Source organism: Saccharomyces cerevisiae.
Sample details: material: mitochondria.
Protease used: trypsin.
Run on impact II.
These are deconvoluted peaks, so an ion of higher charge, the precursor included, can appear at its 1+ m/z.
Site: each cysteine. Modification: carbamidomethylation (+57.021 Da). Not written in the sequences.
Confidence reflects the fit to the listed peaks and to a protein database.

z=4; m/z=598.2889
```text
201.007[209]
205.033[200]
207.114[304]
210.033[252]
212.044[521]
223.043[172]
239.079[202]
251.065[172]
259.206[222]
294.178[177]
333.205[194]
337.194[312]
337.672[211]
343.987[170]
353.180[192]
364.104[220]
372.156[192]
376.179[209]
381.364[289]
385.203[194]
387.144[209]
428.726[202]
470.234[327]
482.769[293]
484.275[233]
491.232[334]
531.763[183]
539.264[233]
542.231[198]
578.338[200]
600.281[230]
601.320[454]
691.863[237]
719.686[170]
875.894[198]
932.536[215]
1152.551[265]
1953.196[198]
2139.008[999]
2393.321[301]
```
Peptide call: SFQDEFKEWLVENHPDELK [60%]
Measured neutral mass: 2389.126 Da
Fragment ions: [(207.114, "a2"), (491.232, "y8^2+"), (531.763, "y9-H2O^2+"), (601.320, "y5"), (2139.008, "y17-NH3")]